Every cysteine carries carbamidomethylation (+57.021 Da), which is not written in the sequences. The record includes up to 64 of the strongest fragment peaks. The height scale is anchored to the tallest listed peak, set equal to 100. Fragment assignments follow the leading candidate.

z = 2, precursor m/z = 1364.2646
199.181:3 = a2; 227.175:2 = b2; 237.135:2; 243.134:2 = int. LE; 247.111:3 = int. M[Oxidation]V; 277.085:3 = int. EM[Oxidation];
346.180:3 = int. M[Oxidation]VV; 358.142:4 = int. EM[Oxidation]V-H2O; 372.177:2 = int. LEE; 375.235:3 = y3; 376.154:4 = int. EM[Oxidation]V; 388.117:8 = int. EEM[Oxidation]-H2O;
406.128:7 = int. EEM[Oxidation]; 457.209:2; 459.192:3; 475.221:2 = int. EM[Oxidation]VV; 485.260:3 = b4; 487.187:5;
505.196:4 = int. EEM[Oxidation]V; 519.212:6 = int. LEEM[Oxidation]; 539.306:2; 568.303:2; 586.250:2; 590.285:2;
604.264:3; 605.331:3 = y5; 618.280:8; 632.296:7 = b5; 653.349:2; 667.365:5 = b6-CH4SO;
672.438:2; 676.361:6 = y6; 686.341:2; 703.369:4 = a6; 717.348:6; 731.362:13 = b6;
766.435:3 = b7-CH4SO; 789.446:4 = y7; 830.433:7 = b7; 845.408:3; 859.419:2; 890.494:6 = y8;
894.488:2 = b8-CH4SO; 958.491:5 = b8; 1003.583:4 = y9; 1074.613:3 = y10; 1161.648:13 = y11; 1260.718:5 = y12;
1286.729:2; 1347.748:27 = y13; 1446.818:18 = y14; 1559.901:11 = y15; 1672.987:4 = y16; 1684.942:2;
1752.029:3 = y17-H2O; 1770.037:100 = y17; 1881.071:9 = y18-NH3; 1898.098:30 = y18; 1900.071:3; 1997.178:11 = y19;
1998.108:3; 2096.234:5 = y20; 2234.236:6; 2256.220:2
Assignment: ILEEM[Oxidation]VVQPLLVSVSALTLATETVR (0.99)
Mods: oxidation on M5; Theoretical neutral mass: 2726.5140 Da; Matched intensity: 85%; Cleavages seen: 19 of 24; Taxon: Mus musculus; Precursor neutral mass: 2726.515 Da; Order not fixed by the main ion series: T21-E22, T23-R25

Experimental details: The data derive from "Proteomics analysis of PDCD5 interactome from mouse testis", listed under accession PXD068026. The origin of the sample is Mus musculus. Sample conditions: material: testis; genotype: wild type; extract: PDCD5 immunoprecipitate. The protease here was trypsin. Mass spectrometer: Q Exactive Plus. Where isotope peaks gave a fragment's charge, it was converted to its singly charged m/z.